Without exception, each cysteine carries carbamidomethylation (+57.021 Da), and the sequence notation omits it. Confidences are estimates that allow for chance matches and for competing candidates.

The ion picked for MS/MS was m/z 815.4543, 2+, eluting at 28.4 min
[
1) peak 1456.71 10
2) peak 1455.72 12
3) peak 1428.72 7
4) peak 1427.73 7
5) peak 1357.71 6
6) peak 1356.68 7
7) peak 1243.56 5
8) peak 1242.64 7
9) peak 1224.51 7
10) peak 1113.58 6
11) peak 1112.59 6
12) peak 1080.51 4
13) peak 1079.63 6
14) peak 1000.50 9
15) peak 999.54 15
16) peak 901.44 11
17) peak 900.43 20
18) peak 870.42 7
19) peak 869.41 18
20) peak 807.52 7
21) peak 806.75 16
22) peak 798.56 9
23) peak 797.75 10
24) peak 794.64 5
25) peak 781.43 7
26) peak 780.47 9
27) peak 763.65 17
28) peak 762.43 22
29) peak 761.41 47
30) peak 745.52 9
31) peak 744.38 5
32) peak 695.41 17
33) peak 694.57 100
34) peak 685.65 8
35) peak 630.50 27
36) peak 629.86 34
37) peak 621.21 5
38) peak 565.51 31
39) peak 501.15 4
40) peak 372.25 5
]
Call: LEEELVRPIYNVR
Match probability: 99%
Runners-up: -
Modifications: none
Molecular formula: C73H120N20O22
Monoisotopic mass: 1628.8886 Da
Precursor mass error: +3.3 ppm
Matched intensity: 75%
Bonds covered: 8 of 12
Precursor neutral mass: 1628.894 Da
Residues the ladder does not order: L1-E2, L5-R7, P8-I9
Assignments: 761.41 (y(6)+) | 565.51 (y(9)++) | 629.86 (y(10)++) | 694.57 (y(11)++) | 372.25 (b(3)+) | 501.15 (b(4)+) | 869.41 (b(7)+) | 1079.63 (b(9)+) | 1242.64 (b(10)+) | 1356.68 (b(11)+) | 1455.72 (b(12)+) | 744.38 (y(6)-NH3+) | 900.43 (y(7)-NH3+) | 999.54 (y(8)-NH3+) | 1112.59 (y(9)-NH3+) | 1224.51 (b(10)-H2O+) | 1427.73 (a(12)+) | 806.75 (precursor-H2O++) | 762.43 (y(6)+ isotope) | 870.42 (b(7)+ isotope) | 901.44 (y(7)-NH3+ isotope) | 1000.50 (y(8)-NH3+ isotope) | 1080.51 (b(9)+ isotope) | 1243.56 (b(10)+ isotope) | 1357.71 (b(11)+ isotope) | 1456.71 (b(12)+ isotope)

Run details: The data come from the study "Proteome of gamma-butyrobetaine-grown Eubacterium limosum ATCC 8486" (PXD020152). Organism: Eubacterium limosum. The sample: strain: ATCC 8486; genome: CP019962.1; material: cells; treatment: gamma-butyrobetaine as growth substrate; dose: 50 mM; medium: defined anaerobic low salt medium. Proteolysis was carried out with trypsin. Acquisition was done on Orbitrap Fusion. Fragments were measured at unit resolution, so match them within 0.5 m/z.